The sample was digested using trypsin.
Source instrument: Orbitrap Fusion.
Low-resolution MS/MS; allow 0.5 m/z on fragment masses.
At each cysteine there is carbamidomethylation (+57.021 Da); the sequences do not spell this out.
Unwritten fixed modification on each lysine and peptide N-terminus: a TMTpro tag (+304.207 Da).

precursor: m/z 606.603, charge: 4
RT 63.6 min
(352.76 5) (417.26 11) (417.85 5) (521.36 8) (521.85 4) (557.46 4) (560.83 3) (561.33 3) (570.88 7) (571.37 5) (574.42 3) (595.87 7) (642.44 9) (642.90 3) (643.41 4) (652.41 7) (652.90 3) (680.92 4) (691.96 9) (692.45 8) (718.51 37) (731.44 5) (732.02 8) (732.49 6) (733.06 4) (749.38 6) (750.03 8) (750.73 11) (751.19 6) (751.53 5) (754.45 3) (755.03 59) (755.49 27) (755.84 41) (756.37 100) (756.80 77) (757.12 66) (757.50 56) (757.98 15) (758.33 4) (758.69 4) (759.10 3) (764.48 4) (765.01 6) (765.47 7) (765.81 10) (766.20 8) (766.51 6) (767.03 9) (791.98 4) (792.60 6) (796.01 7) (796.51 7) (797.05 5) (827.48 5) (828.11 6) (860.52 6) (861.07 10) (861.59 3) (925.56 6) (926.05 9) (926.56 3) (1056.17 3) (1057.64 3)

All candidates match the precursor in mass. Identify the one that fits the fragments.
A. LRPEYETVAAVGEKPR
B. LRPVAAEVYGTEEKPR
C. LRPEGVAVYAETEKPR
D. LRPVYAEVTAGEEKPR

B
b and y ion matches: 10 for A, 20 for B, 10 for C and 12 for D.

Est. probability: 99%
Marked peaks:
417.26  y4++
521.36  b7++
570.88  b8++
574.42  b2
642.44  y8++
652.41  b9++
680.92  b10++
691.96  y9++
718.51  b14+++
731.44  b11++
750.73  b15+++
756.37  y10++
791.98  y11++
796.01  b12++
827.48  y12++
860.52  b13++
925.56  y14++